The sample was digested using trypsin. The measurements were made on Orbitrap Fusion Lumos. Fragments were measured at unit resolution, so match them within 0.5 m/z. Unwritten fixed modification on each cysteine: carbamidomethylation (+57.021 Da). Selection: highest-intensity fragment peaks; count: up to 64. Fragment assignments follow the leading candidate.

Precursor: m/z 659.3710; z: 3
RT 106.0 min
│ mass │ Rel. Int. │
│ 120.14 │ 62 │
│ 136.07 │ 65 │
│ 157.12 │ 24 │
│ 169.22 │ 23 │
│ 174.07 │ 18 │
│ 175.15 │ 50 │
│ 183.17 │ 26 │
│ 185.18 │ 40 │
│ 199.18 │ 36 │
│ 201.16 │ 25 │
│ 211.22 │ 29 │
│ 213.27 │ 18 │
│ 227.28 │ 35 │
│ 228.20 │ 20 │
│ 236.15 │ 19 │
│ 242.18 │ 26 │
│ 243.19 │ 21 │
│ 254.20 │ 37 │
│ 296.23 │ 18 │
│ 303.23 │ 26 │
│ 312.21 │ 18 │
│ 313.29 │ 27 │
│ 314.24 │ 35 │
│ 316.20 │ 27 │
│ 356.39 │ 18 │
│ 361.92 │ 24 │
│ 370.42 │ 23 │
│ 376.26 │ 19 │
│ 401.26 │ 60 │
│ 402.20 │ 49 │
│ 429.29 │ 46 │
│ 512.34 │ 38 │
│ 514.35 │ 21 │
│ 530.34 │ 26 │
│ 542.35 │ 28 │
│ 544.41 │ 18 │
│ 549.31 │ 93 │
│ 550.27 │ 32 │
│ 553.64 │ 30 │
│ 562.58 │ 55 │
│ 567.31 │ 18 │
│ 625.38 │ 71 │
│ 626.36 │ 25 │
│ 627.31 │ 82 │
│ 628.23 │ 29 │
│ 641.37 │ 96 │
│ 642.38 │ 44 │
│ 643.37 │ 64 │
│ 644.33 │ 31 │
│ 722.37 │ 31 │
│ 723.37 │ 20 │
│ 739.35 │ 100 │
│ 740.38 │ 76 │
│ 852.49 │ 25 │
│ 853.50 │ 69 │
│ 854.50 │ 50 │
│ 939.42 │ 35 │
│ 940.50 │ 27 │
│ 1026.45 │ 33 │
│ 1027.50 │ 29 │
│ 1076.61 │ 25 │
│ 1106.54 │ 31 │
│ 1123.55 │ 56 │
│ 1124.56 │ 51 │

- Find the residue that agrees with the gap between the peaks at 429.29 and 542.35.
  They sit 113.06 apart, and that matches leucine or isoleucine (L/I) (residue mass 113.08).

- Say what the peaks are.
  175.15 y1; 303.23 y2; 402.20 y3; 549.31 y4; 739.35 y5; 370.42 y5²⁺; 852.49 y6; 939.42 y7; 1026.45 y8; 1123.55 y9; 211.22 b2; 429.29 b4; 542.35 b5; 643.37 b6; 853.50 b8; 157.12 y1-H2O; 625.38 b6-H2O; 183.17 a2; 254.20 a3; 562.58 y9²⁺ or b11²⁺; 722.37 b7-H2O or y5-NH3; 120.14 imm(F); 550.27 y4 M+1; 626.36 b6-H2O M+1; 644.33 b6 M+1; 1124.56 y9 M+1

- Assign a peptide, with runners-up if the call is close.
  LPAFITPLPSSLW[+3.9949]FVQR (90%)

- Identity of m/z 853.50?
  The peak at m/z 853.50 is the ion b8, which here means the first 8 residues (LPAFITPL), charge 1+.

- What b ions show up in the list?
  b2, b4, b5, b6 and b8.

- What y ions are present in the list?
  y1, y2, y3, y4, y5, y6, y7, y8 and y9.

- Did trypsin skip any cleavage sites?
  No missed cleavages.